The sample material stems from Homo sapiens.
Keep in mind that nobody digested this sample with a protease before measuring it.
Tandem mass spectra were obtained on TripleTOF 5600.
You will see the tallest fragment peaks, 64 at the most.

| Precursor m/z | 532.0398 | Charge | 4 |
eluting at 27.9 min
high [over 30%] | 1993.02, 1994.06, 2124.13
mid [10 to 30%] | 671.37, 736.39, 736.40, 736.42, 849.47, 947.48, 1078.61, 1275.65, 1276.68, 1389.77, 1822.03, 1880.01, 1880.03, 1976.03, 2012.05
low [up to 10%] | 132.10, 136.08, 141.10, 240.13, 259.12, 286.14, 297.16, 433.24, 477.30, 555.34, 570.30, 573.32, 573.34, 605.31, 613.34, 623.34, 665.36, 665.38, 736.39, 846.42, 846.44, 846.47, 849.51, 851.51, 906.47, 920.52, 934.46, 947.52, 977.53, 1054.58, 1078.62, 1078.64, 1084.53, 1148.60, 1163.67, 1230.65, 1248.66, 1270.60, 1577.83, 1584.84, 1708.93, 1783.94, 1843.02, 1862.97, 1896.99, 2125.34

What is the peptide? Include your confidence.
LPAQKWWHTGALYRIGDL
Conf.: 0.99

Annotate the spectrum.
y1: 132.10
y5: 573.34
y6: 736.39
y7: 849.47
y8: 920.52
y9: 977.53
y10: 1078.61
y17: 2012.05
y17+++: 671.37
b9: 1148.60
b11: 1276.68
b12: 1389.77
b14: 1708.93
b14+++: 570.30
b15: 1822.03
b17: 1994.06
b17+++: 665.36
y3-H2O: 286.14
y5-H2O: 555.34
y16-H2O: 1896.99
b14-NH3++: 846.44
b17-H2O: 1976.03
a11: 1248.66
int. PAQ: 297.16

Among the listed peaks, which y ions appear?
y1, y5, y6, y7, y8, y9, y10 and y17.